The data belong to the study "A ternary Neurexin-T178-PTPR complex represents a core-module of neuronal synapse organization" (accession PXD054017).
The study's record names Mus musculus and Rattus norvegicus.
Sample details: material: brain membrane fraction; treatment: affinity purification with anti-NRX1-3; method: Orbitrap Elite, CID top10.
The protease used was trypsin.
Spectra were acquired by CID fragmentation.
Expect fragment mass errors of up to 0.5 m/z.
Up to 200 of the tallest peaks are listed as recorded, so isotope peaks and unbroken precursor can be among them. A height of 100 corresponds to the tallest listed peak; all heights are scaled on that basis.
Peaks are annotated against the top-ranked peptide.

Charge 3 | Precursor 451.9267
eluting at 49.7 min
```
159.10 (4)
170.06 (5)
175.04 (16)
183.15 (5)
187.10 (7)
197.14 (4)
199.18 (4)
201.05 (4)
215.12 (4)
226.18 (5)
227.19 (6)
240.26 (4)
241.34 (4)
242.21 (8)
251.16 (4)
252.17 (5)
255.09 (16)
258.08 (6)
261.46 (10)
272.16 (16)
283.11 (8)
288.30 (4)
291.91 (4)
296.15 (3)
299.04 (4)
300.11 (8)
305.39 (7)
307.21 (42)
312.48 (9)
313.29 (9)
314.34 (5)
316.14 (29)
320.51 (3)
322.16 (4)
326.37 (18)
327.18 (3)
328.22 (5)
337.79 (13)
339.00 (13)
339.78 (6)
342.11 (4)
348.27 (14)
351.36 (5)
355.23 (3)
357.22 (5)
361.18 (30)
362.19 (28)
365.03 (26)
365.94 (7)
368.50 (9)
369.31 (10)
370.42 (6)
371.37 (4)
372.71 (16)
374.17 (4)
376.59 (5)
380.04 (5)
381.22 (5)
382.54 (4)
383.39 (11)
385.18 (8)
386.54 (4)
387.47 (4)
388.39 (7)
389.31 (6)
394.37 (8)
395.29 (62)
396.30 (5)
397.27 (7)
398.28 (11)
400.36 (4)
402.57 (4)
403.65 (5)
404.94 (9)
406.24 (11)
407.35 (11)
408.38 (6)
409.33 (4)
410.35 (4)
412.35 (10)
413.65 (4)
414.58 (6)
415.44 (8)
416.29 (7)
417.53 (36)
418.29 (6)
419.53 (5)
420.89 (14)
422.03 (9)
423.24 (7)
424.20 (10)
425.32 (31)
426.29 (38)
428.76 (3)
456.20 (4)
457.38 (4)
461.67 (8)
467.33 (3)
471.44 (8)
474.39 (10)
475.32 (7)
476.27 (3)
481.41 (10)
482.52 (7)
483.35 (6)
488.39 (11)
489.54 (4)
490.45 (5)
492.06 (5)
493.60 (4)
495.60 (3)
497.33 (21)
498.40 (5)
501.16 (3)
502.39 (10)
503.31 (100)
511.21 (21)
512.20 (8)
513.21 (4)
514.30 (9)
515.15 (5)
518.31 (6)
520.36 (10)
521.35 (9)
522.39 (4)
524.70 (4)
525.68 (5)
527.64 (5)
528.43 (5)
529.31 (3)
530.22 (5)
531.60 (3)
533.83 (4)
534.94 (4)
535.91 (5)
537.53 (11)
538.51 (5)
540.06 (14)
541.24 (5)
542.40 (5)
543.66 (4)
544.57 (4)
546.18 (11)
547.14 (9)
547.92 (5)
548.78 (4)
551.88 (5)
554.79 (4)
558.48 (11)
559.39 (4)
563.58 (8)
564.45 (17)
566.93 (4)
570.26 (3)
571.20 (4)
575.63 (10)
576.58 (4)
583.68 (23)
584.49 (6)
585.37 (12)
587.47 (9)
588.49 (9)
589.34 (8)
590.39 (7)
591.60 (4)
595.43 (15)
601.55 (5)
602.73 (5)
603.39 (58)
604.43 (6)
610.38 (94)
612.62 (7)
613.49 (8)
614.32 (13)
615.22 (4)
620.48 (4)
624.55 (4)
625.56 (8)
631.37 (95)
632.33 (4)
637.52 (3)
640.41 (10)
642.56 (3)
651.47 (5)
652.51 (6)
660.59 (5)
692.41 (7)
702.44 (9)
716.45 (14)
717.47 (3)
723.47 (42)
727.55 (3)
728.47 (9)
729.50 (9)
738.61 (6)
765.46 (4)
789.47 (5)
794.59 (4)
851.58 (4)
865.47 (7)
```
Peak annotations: 361.18 = y2 +WR, 503.31 = y4 +AA, 631.37 = y5 +Q, 372.71 = y6²⁺ +I, 613.49 = y11²⁺, 226.18 = b2 +KP, 610.38 = b6, 723.47 = b7 +I, 426.29 = b8²⁺ +Q, 614.32 = y5-NH3, 497.33 = b5 or b10²⁺, 159.10 = immonium W, 615.22 = y5-NH3 iso1, 632.33 = y5 iso1
Top candidate: KPAAELIQAAWR
Chance of being right: 0.99
Could also be: -
Modifications: none
Molecular formula: C62H100N18O16
Theoretical neutral mass: 1352.7565 Da
Mass error: +1.3 ppm
Intensity explained: 24%
Order not shown by the fragments: A3-L6, W11-R12